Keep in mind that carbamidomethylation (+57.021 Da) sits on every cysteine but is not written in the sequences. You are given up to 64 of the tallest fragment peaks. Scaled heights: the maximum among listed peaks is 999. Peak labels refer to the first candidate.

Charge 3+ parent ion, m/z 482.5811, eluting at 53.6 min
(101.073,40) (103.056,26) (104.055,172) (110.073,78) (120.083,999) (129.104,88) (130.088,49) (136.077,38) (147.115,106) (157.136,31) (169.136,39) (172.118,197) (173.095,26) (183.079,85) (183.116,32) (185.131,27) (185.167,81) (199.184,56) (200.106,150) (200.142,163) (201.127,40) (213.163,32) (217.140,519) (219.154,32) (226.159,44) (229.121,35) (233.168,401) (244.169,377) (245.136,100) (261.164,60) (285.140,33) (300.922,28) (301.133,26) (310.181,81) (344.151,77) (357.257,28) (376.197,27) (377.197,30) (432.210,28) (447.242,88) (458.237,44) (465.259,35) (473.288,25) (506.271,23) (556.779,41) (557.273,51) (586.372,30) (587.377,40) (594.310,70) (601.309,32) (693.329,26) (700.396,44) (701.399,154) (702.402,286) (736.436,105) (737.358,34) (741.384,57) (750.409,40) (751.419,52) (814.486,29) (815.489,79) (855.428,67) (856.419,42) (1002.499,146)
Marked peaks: 101.07 (immonium Q) | 104.06 (immonium M) | 110.07 (immonium H) | 120.08 (immonium F) | 129.10 (y1-H2O) | 130.09 (y1-NH3) | 136.08 (immonium Y) | 147.12 (y1) | 157.14 (IA-CO internal) | 185.13 (IA internal) | 200.11 (AQ internal) | 217.14 (a2) | 245.14 (b2) | 285.14 (FH internal) | 301.13 (HY internal) | 310.18 (y2) | 432.21 (FFH internal) | 447.24 (y3) | 557.27 (y8-NH3++) | 594.31 (y4) | 741.38 (y5) | 855.43 (y6) | 1002.50 (y7)
Best hit: MIAQFNFFHYK - 0.99
Modified residues: none
Formula: C71H96N16O15S
Calculated mass: 1444.6962 Da
Observed mass: 1444.721 Da

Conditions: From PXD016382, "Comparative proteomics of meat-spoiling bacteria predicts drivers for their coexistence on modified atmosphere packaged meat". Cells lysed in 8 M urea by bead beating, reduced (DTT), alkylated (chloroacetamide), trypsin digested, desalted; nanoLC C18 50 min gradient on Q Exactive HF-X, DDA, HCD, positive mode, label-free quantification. Recorded for this sample: material: bacterial cells; medium: meat simulation medium; time: exponential growth phase. Protein cleavage by trypsin. Run on Q Exactive HF-X, fragmented with HCD.